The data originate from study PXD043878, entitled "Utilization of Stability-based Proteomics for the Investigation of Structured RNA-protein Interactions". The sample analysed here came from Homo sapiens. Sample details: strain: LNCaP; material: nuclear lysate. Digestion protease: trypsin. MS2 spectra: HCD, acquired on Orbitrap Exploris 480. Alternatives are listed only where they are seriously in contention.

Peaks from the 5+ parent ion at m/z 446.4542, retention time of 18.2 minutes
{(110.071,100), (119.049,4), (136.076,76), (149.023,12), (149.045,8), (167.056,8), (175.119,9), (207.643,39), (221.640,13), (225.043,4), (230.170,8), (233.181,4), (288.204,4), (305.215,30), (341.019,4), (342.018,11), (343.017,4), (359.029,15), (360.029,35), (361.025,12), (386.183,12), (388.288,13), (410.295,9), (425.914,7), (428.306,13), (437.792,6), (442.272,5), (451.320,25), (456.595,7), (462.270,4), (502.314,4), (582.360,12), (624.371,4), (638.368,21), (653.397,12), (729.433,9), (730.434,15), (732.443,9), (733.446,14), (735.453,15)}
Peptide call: [+304.2071]-HK[+304.2071]ETGNHYAMK[+304.2071]
Reliability: very high, 99%
Other candidates: n/a
Modified residues: a TMTpro tag on the N-terminus, a TMTpro tag on K2 and a TMTpro tag on K11
Molecular formula: C80[13C]21H161N21[15N]6O26S
Precursor mass error: -0.3 ppm
Explained intensity: 51%
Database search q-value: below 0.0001
Protein match: cAMP-dependent protein kinase catalytic subunit alpha (PRKACA, P17612)
Residues: 63-73
Taxon: Homo sapiens
Measured neutral mass: 2227.235 Da
Matched peaks:
451.320	y1
582.360	y2
653.397	y3
442.272	b1
221.640	b1 2+
437.792	b2 2+
502.314	b3 2+
638.368	b6 2+
425.914	b6 3+
110.071	Imm-H
136.076	Imm-Y
305.215	cleaved tag